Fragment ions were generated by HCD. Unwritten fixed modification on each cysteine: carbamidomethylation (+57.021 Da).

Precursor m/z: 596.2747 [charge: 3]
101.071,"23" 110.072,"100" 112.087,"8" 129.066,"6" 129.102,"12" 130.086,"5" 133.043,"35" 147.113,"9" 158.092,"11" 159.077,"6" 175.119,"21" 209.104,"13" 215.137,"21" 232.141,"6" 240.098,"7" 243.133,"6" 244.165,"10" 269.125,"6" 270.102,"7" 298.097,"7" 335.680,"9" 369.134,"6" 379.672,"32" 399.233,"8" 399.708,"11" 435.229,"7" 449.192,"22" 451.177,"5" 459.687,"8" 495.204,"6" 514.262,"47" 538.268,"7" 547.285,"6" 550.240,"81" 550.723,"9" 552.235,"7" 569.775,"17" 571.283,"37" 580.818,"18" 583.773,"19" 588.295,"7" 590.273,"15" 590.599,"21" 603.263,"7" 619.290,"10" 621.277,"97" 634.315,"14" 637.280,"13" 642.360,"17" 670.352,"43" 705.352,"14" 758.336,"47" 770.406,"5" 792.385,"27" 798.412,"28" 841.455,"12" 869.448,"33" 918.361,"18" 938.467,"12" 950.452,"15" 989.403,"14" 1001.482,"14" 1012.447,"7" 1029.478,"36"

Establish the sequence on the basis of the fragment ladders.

Precursor m/z 596.2747, charge 3+, neutral mass 1785.802 Da.

y ladder, starting at 19.018 for water plus a proton, read from the C-terminus:
y1 175.119: +156.101 = R
y2 232.141: +57.022 = G
y4 449.192: +217.051 = a gap that fits C(+57.02) + G (order open)
y5 550.240: +101.048 = T
y6 621.277: +71.037 = A
y7 758.336: +137.059 = H
y8 918.361: +160.025 = C(+57.02)
y9 989.403: +71.042 = A
The last y ion falls 797.41 short of MH+, which corresponds to a stretch that the mass alone does not identify

b ions in order from the N-terminus, measured from a proton (1.007):
b? 399.233: +398.226 = a stretch that the mass alone does not identify
b? 514.262: +115.029 = D
b? 571.283: +57.021 = G
b? 670.352: +99.069 = V
b? 798.412: +128.060 = Q
b? 869.448: +71.036 = A
b? 1029.478: +160.030 = C(+57.02)

The steps fix (398.226 Da)DGVQACHAT(217.051 Da)GR, where a mass stands for residues that they leave open.

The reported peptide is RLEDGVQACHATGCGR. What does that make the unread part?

Gap 398.226 -> RLE (398.228)
Gap 217.051 -> GC[Carbamidomethyl] (217.052)
Peptide mass: 1785.800 Da (calculated).

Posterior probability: 99%
Marked peaks: imm(Q) (101.071), imm(H) (110.072), imm(R-NH3) (112.087), imm(C(cam)) (133.043), y1-NH3 (158.092), internal TG (159.077), y1 (175.119), internal HA (209.104), internal LE-CO (215.137), y2 (232.141), internal LE (243.133), internal CH-CO (270.102), internal CH (298.097), b6++ (335.680), internal ACH (369.134), y7++ (379.672), b3 (399.233), b7++ (399.708), b8++ (435.229), y4 (449.192), y8-NH3++ (451.177), y8++ (459.687), y9++ (495.204), b4 (514.262), y5 (550.240), y10-NH3++ (550.723), b5 (571.283), b10++ (583.773), p-H2O+++ (590.273), p-NH3+++ (590.599), y6-H2O (603.263), b11++ (619.290), y6 (621.277), y12++ (637.280), a6 (642.360), b6 (670.352), y7 (758.336), b7 (798.412), a8 (841.455), b8 (869.448), y8 (918.361), y9 (989.403), a9 (1001.482), b9-NH3 (1012.447), b9 (1029.478)